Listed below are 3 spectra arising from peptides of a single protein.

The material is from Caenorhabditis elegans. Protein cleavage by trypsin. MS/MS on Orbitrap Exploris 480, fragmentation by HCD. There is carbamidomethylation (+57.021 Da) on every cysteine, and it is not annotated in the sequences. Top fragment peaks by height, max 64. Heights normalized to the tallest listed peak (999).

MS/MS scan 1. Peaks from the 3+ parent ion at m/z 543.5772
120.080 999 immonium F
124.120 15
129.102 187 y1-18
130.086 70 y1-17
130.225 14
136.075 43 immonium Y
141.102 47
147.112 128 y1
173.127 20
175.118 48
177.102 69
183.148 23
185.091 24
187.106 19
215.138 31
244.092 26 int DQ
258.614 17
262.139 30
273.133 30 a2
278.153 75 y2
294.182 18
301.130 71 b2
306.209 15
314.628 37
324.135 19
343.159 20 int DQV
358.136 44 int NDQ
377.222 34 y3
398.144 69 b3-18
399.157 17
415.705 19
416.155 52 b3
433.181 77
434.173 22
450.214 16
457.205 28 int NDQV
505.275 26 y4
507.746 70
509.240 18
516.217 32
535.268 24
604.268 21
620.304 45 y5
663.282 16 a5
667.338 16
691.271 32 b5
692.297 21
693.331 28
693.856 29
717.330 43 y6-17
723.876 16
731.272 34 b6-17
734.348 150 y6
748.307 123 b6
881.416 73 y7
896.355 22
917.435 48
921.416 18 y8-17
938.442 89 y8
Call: HYDQFGFNDQVMK (0.99)

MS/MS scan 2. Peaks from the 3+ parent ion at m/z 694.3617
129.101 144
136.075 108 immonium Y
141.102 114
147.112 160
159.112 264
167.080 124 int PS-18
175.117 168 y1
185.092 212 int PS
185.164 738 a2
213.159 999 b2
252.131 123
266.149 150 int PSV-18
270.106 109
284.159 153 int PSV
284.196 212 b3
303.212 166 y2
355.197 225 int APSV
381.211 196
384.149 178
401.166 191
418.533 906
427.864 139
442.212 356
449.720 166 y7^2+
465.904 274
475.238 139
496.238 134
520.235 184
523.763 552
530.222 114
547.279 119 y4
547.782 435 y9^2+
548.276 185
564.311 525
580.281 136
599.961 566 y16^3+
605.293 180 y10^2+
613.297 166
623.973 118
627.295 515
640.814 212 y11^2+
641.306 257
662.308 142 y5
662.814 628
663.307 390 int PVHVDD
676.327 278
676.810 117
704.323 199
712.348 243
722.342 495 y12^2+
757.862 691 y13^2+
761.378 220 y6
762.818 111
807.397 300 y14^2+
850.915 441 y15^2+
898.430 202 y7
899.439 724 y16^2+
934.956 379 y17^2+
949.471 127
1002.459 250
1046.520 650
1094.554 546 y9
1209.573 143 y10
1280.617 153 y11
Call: VLAPSVAYADPVHVDDEKR (0.99)

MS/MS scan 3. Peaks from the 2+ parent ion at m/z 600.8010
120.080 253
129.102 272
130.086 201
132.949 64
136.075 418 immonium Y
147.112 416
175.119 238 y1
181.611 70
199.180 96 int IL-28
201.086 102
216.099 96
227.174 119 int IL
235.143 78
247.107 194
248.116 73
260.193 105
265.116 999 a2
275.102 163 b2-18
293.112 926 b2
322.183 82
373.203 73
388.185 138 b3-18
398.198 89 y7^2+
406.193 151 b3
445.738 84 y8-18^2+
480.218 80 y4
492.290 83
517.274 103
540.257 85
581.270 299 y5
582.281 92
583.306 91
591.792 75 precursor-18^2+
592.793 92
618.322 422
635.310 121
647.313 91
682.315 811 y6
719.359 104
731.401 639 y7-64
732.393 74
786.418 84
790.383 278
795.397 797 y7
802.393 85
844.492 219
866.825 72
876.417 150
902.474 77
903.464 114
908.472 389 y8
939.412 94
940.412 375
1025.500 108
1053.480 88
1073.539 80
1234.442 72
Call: EYILTTM[+15.9949]SAR (0.99)

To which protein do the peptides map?
Piwi domain-containing protein (csr-1, H2KZD5).

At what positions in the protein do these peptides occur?
EYILTTMSAR (203-212), HYDQFGFNDQVMK (529-541), VLAPSVAYADPVHVDDEKR (563-581).

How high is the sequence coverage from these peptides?
4% coverage, from 42 of 1030 residues.